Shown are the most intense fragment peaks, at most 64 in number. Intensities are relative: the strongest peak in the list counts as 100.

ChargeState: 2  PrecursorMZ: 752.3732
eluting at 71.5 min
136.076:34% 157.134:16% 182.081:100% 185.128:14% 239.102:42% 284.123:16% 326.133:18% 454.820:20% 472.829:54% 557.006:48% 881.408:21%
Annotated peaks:
mz,ion
182.081,y1
239.102,y2
326.133,y3
185.128,b2
157.134,a2
284.123,internal PGE
136.076,Imm-Y
Best hit: AIPGEYVTYALSGY
Estimated confidence: 85%
Theoretical neutral mass: 1502.7293 Da
Precursor error: +1.7 ppm
Matched intensity: 63%
Backbone bonds with an ion: 4 of 13
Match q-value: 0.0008
Source protein: Small ribosomal subunit protein eS21A (RPS21A, P0C0V8)
Peptide ends: one end was not made by the enzyme
Order not fixed by the main ion series: A1-I2, P3-L11

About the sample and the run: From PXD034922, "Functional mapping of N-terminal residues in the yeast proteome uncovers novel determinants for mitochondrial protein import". Derived from Saccharomyces cerevisiae. Recorded for this sample: strain: BY4741; material: cells; genotype: MAK3-protein A tagged; treatment: bait Mak3p (NatC); extract: IgG affinity purification of translating ribosomes (sel-TRAP). The proteins had been digested by trypsin. Fragmentation: HCD; instrument: Q Exactive.